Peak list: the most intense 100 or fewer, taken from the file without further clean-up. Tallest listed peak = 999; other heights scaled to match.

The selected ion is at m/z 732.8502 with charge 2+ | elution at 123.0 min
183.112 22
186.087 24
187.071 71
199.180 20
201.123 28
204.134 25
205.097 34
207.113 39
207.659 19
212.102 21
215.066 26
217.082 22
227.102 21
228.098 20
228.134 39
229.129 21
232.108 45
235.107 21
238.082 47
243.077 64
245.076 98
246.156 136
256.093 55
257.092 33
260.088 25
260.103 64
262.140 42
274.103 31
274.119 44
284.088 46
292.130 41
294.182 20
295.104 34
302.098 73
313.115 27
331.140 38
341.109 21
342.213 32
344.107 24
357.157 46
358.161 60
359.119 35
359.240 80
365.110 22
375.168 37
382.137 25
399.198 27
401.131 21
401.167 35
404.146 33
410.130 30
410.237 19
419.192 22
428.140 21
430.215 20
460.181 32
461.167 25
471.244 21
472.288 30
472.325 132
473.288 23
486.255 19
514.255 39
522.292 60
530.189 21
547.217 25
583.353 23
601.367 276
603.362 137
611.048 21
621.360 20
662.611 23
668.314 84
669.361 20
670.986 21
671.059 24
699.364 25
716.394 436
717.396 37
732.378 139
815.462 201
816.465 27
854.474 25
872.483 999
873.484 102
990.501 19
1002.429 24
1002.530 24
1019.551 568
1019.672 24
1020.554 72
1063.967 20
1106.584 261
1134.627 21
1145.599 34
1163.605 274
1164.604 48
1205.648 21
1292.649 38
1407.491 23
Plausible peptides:
  GDEGSFGVDELIAR [0.99]
Chemical formula: C62H97N17O24 | Precursor error: -2.3 ppm | Intensity explained: 70% | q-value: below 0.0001 | Protein match: Threonine--tRNA ligase (thrS, Q8KAN0) | Position in protein: 635-648 | Species: Chlorobaculum tepidum | Precursor neutral mass: 1463.686 Da | Stretches of unproven order: G1-D2, A13-R14
Explained peaks: 187.071 = int. EG | 205.097 = int. FG | 207.113 = int. SF-28 | 217.082 = int. DE-28 | 229.129 = y2-17 | 235.107 = int. SF | 245.076 = int. DE | 246.156 = y2 | 274.103 = a3 | 274.119 = int. GSF-18 | 284.088 = b3-18 | 292.130 = int. GSF | 302.098 = b3 | 341.109 = b4-18 | 342.213 = y3-17 | 358.161 = int. DEL | 359.119 = b4 | 359.240 = y3 | 401.167 = int. GVDE | 419.192 = int. FGVD | 428.140 = b5-18 | 471.244 = int. DELI | 472.325 = y4 | 583.353 = y5-18 | 601.367 = y5 | 699.364 = y6-17 | 716.394 = y6 | 717.396 = y6 iso1 | 815.462 = y7 | 816.465 = y7 iso1 | 854.474 = y8-18 | 872.483 = y8 | 873.484 = y8 iso1 | 1002.530 = y9-17 | 1019.551 = y9 | 1020.554 = y9 iso1 | 1106.584 = y10 | 1145.599 = y11-18 | 1163.605 = y11 | 1164.604 = y11 iso1 | 1292.649 = y12

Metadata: The specimen is from Chlorobaculum tepidum TLS. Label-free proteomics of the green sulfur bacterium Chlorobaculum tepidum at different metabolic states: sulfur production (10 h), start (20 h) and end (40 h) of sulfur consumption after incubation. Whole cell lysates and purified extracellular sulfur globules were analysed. Sample details: material: whole cell lysate; time: 20 hours post incubation. Digestion: trypsin. Peptides were fragmented with HCD.